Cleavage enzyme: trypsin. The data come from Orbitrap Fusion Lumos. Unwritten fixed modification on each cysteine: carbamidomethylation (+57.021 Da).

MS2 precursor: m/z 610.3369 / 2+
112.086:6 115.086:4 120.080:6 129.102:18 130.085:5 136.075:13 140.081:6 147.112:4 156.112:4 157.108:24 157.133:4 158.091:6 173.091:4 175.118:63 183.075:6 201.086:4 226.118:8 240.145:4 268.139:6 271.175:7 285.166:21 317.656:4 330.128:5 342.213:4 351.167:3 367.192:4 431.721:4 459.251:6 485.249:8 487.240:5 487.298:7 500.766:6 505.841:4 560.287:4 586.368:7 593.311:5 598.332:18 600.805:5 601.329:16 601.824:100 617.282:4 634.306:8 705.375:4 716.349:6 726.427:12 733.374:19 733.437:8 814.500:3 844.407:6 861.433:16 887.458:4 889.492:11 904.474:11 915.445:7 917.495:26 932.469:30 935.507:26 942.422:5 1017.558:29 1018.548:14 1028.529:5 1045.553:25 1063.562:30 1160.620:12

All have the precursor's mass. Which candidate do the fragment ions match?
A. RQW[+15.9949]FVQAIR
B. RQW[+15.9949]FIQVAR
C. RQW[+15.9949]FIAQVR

A
The b and y ions that match come to 15 for A, 10 for B and 10 for C.

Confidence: 0.90
Matched peaks: 175.118 -> y1, 487.298 -> y4, 586.368 -> y5, 733.437 -> y6, 935.507 -> y7, 1063.562 -> y8, 285.166 -> b2, 487.240 -> b3, 634.306 -> b4, 317.656 -> b4^2+, 733.374 -> b5, 367.192 -> b5^2+, 861.433 -> b6, 932.469 -> b7, 1045.553 -> b8, 157.108 -> y1-H2O, 158.091 -> y1-NH3, 271.175 -> y2-NH3, 342.213 -> y3-NH3, 268.139 -> b2-NH3, 617.282 -> b4-NH3, 716.349 -> b5-NH3, 844.407 -> b6-NH3, 915.445 -> b7-NH3, 1028.529 -> b8-NH3, 705.375 -> a5, 904.474 -> a7, 1017.558 -> a8, 601.329 -> prec-H2O^2+, 601.824 -> prec-NH3^2+, 112.086 -> imm(R-NH3), 120.080 -> imm(F)